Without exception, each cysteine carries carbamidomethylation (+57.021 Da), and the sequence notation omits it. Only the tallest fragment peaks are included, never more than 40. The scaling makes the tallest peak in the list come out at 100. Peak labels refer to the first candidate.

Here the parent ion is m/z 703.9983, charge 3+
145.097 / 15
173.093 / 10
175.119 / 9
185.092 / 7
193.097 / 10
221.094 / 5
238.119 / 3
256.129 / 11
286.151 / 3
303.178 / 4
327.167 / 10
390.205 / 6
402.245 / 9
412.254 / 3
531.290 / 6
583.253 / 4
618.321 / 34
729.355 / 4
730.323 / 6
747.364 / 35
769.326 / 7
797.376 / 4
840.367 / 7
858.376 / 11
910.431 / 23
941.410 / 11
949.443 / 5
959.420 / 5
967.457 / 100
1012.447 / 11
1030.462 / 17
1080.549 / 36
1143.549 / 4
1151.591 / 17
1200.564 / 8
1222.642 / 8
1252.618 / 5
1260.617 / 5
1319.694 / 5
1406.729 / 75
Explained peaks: y1 +R at 175.119, y2 +Q at 303.178, y3 +V at 402.245, y4 +E at 531.290, y5 +S at 618.321, y6 +E at 747.364, y7 +Y at 910.431, y8 +G at 967.457, y9 +L at 1080.549, y10 +A at 1151.591, y11 +T at 1252.618, b2 +TA at 173.093, b6 at 583.253, b7 +F at 730.323, b8 +Q at 858.376, b9 +T at 959.420, b10 +A at 1030.462, b11 +L at 1143.549, b12 +G at 1200.564, y2-NH3 at 286.151, y6-H2O at 729.355, y8-H2O at 949.443, b8-H2O at 840.367, b9-H2O at 941.410, b10-H2O at 1012.447, a2 at 145.097, int(GY-CO) at 193.097, int(GY) at 221.094
Interpretation: TAGESHFQTALGYESEVQR
Probability: 0.99
Modifications: none
Formula: C90H136N26O33
Monoisotopic mass: 2108.9763 Da
Matched intensity: 74%
Bond coverage: 14 of 18
From protein: Uncharacterized protein (BJF96_g6527, A0A2J8EW78)
Stretches of unproven order: T1-A2, G3-H6

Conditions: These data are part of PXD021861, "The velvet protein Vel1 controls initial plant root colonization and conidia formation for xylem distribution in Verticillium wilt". The sample was prepared from Verticillium dahliae JR2. Sample details: strain: JR2; material: mycelium; medium: potato dextrose medium; time: 72 h growth; extract: GFP-Trap affinity pull-down. enzyme=trypsin. Data acquired on Q Exactive HF. Processing: isotope clusters collapsed and converted to charge 1; other peaks left as measured.